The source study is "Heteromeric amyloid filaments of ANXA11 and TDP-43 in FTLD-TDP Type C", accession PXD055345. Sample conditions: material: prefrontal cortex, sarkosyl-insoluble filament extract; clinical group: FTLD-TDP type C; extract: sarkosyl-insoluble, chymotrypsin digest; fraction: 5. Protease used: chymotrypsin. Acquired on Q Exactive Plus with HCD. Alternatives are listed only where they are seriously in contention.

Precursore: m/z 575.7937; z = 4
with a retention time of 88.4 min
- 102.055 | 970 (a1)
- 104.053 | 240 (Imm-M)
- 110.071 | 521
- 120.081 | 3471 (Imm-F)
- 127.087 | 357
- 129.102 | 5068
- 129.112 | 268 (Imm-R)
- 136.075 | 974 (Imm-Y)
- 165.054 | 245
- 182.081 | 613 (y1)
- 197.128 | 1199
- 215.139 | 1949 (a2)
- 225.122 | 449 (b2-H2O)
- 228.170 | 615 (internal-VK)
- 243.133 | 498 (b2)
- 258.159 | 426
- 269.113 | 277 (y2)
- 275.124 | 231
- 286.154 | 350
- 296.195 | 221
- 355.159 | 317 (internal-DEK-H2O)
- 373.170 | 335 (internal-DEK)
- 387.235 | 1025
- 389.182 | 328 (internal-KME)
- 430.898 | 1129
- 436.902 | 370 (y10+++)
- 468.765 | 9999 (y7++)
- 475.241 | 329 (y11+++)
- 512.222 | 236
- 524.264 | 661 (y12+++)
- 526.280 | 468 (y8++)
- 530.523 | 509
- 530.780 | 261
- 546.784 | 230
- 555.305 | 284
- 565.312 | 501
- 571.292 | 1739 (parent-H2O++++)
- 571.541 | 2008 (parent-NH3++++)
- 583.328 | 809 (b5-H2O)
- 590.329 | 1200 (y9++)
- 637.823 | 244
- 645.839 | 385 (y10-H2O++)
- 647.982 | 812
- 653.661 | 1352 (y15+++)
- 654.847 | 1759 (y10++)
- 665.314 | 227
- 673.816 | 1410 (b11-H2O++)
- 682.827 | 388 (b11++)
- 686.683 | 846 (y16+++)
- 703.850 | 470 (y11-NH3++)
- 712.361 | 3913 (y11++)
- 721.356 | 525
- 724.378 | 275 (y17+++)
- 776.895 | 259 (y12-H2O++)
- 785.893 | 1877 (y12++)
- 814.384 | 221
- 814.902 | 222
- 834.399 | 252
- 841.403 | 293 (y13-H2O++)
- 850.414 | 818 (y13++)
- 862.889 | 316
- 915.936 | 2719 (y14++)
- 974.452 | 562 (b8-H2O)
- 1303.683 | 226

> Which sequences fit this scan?
ELVKMEFDEKDLRREISY
Probability correct: 0.99
Lower-ranked matches: nothing close

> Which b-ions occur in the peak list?
b2 and b11.